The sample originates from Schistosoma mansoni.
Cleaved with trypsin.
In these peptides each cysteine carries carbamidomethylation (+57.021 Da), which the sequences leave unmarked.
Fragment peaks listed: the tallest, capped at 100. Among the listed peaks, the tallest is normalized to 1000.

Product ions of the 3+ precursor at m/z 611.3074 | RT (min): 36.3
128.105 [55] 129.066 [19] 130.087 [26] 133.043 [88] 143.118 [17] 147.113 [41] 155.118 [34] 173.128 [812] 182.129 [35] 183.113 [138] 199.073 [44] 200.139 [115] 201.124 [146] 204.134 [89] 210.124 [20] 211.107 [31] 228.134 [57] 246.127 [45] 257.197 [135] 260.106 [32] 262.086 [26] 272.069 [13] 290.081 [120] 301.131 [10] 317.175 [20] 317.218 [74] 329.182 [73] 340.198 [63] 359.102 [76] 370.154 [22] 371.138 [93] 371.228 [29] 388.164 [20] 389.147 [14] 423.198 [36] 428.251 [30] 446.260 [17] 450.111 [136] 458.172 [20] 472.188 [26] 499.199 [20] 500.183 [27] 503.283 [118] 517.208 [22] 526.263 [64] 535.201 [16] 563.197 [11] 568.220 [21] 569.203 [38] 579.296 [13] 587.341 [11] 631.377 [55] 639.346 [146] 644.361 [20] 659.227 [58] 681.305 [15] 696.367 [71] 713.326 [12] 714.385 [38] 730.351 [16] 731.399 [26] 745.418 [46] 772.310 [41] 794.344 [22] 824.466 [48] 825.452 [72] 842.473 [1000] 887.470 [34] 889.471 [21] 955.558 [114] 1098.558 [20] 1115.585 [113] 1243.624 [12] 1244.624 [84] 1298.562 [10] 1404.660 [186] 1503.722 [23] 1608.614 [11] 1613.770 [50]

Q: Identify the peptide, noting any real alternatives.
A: TVQVCECIPNKGELGK
Match confidence: 0.99
Close rivals: n/a

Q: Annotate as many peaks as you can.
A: 842.473 [y(8)] | 173.128 [a(2)] | 1404.660 [y(12)] | 639.346 [int. PNKGEL] | 201.124 [b(2)] | 183.113 [b(2)-H2O] | 450.111 [int. CEC] | 290.081 [int. CE] | 503.283 [y(5)] | 200.139 [int. VQ-CO] | 955.558 [y(9)] | 1115.585 [y(10)] | 371.138 [int. VCE-H2O] | 204.134 [y(2)] | 133.043 [imm. C(cam)] | 1244.624 [y(11)] | 317.218 [y(3)] | 329.182 [b(3)] | 825.452 [y(8)-NH3] | 526.263 [int. PNKGE] | 340.198 [int. PNK] | 228.134 [int. VQ] | 631.377 [y(6)] | 1613.770 [y(14)-H2O] | 824.466 [y(8)-H2O] | 745.418 [y(7)] | 147.113 [y(1)] | 260.106 [int. VC] | 428.251 [b(4)] | 130.087 [y(1)-NH3] | 262.086 [int. CE-CO] | 1503.722 [y(13)] | 517.208 [int. QVCE] | 1098.558 [y(10)-NH3] | 446.260 [y(4)] | 389.147 [int. VCE] | 272.069 [int. CE-H2O] | 563.197 [int. CECI]
Probable co-eluting peptide: HYSPIDEEESGPTEIK, charge 3, m/z 610.95; its peaks: 301.131 [b(2)] | 388.164 [b(3)] | 587.341 [y(5)] | 644.361 [y(6)] | 713.326 [b(6)]